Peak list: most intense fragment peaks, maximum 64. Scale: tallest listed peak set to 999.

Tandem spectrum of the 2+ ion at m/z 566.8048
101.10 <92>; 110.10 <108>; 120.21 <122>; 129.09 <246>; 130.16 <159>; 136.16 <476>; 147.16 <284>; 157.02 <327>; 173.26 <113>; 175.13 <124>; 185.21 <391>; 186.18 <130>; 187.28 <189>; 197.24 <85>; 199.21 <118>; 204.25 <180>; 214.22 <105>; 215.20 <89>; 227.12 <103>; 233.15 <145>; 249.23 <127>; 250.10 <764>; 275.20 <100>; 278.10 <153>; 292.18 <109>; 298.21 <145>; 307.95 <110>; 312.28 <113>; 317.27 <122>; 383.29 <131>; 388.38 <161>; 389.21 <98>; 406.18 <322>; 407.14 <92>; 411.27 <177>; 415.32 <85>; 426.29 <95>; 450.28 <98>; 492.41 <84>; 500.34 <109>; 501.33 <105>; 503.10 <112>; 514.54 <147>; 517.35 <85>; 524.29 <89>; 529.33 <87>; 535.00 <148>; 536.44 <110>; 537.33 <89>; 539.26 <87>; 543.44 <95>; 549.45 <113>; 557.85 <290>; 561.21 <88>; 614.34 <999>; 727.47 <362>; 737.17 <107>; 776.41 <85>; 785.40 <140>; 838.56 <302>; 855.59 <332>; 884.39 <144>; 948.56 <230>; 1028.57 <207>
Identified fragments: 147.16 -> y1 +K; 204.25 -> y2 +G; 317.27 -> y3 +L; 388.38 -> y4 +A; 517.35 -> y5 +E; 614.34 -> y6 +P; 307.95 -> y6 2+; 727.47 -> y7 +L; 855.59 -> y8 +Q; 278.10 -> b2 +NY; 406.18 -> b3 +Q; 500.34 -> y5-NH3; 250.10 -> a2; 557.85 -> parent-H2O 2+; 136.16 -> imm(Y); 407.14 -> b3 isotope
Proposed peptides: {"NYQLPEALGK": "99%"}
Molecular formula: C51H81N13O16
Calculated monoisotopic mass: 1131.5924 Da
Matched intensity: 43%
Backbone bonds with an ion: 8 of 9
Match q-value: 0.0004
Order not shown by the fragments: N1-Y2

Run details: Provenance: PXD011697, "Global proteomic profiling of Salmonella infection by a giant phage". organism=Salmonella phage SPN3US. Sample conditions: material: cells; medium: M9CA medium with glucose. The digesting enzyme was trypsin. The instrument in this experiment was Orbitrap Fusion Lumos. Low-resolution MS/MS; allow 0.5 m/z on fragment masses.